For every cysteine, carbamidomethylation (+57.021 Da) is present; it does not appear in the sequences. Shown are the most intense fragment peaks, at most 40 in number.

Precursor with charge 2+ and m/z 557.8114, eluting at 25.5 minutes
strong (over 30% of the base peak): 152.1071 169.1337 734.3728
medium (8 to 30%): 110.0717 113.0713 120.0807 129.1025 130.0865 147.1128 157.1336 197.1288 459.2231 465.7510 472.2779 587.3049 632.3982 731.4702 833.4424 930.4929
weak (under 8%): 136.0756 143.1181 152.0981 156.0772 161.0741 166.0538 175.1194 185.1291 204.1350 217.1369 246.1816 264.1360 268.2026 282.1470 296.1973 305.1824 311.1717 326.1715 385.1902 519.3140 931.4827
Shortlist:
1) ALPVFDK[Crotonyl]EK (0.99)
Modified residues: crotonylation on K7
Calculated monoisotopic mass: 1113.6070 Da
Bond coverage: 6 of 8
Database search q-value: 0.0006
Protein match: Uncharacterized lipoprotein YceB (yceB, P0AB26)
Residues: 100-108
Taxon: Escherichia coli
Stretches of unproven order: A1-L2, K7-E8
What each peak is:
ion	m/z
y1	147.1128
y3	472.2779
y4	587.3049
y5	734.3728
y6	833.4424
y7	930.4929
y7²⁺	465.7510
b2	185.1291
y1-H2O	129.1025
y1-NH3	130.0865
a2	157.1336
internal-FDK[Crotonyl]	459.2231
immonium F	120.0807

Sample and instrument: The sample comes from Escherichia coli. Conditions of this sample: material: whole-cell protein; genotype: wild type; extract: crotonyl-lysine peptide enrichment. The digestion used trypsin. Fragmentation: HCD; instrument: Q Exactive.